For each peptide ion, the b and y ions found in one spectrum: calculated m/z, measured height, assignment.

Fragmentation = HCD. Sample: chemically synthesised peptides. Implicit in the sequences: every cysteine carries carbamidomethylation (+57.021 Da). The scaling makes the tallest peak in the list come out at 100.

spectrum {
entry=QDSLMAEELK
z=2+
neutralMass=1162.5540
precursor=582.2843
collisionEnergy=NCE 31
MZ  I(rel)  Ion
147.113  14  y1
244.093  20  b2
260.197  16  y2
331.125  11  b3
389.239  10  y3
444.209  4  b4
518.282  14  y4
589.319  47  y5
720.360  79  y6
833.444  53  y7
920.476  100  y8
}

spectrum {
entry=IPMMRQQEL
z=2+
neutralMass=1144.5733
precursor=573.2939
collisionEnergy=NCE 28
MZ  I(rel)  Ion
132.102  6  y1
211.144  7  b2
389.203  22  y3
443.225  2  b7²⁺
507.747  14  b8²⁺
516.752  100  y8²⁺
517.262  37  y4
673.363  4  y5
804.403  14  y6
885.443  2  b7
935.444  27  y7
1032.496  29  y8
}

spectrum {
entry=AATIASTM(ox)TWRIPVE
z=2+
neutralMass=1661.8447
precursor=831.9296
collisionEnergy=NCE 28
MZ  I(rel)  Ion
143.081  4  b2
148.060  3  y1
244.129  34  b3
247.129  7  y2
344.182  100  y3
357.213  20  b4
428.250  13  b5
457.266  21  y4
515.282  3  b6
524.268  1  y8²⁺
574.792  1  y9²⁺
603.800  14  b11²⁺
613.367  27  y5
616.330  1  b7
618.308  1  y10²⁺
653.827  2  y11²⁺
660.342  3  b12²⁺
708.869  3  b13²⁺
710.369  3  y12²⁺
758.403  2  b14²⁺
760.893  1  y13²⁺
763.365  1  b8
799.446  14  y6
864.413  2  b9
900.494  15  y7
1047.529  13  y8
1050.492  1  b10
1148.577  18  y9
1206.594  17  b11
1235.609  39  y10
1306.646  34  y11
1319.678  50  b12
1419.730  3  y12
1520.778  1  y13
}